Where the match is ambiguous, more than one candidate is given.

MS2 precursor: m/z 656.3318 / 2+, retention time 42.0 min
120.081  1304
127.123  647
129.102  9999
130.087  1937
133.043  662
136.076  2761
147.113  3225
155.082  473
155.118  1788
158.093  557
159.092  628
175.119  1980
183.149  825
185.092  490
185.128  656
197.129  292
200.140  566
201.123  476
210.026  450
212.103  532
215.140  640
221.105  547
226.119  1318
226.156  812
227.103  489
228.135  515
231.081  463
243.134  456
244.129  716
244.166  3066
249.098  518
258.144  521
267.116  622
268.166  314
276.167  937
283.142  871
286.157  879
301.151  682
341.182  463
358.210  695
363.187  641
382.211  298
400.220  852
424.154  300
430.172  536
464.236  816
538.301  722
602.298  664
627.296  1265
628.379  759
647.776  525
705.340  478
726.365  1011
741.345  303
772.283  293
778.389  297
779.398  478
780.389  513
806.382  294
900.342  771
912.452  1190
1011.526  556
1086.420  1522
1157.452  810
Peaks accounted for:
129.102	y1-H2O
147.113	y1
136.076	imm(Y)
130.087	y1-NH3
627.296	y5
912.452	y7
726.365	y6
283.142	b3-H2O
400.220	b4
464.236	y4
301.151	b3
363.187	y3
159.092	imm(W)
1011.526	y8
258.144	y2-H2O
382.211	b4-H2O
First choice: GDKVWVYTSEK 0.99
Theoretical neutral mass: 1310.6507 Da
Bond coverage: 7 of 10
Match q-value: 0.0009
Measured neutral mass: 1310.649 Da
Residues whose order the peaks leave open: G1-K3, S9-E10

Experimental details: The sample was digested using trypsin. Fragment spectra were generated by HCD and measured on Q Exactive.